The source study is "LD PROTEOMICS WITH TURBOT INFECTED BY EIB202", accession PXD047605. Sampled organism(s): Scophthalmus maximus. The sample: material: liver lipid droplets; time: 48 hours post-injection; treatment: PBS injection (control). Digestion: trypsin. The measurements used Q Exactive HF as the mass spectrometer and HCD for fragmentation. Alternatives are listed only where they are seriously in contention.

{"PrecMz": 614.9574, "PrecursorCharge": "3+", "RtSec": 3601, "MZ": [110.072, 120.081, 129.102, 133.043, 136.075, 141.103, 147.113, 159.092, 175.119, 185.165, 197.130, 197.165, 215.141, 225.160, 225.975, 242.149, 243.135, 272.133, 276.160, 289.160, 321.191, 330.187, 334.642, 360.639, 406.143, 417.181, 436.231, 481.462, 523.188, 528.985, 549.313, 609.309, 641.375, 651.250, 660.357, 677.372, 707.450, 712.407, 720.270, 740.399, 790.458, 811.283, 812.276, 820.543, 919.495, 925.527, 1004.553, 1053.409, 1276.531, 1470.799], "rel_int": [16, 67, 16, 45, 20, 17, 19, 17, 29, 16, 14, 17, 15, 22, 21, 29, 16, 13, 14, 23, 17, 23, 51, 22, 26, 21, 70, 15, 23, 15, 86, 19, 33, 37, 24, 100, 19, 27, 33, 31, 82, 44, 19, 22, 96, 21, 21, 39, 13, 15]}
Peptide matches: {"M[+15.9949]M[+15.9949]LDQC[+57.0215]LELQLFNR": "99%"}
Matched intensity: 56%; Order not fixed by the main ion series: M1-D4
Ion assignments: 120.081 is imm F | 133.043 is imm C(cam) | 175.119 is y1 | 215.141 is int. LE-CO | 242.149 is int. LQ | 243.135 is int. LE | 272.133 is y2-NH3 | 289.160 is y2 | 436.231 is y3 | 523.188 is b4 | 549.313 is y4 | 651.250 is b5 | 660.357 is y5-NH3 | 677.372 is y5 | 790.458 is y6 | 811.283 is b6 | 919.495 is y7 | 1053.409 is b8 | 1276.531 is b10-H2O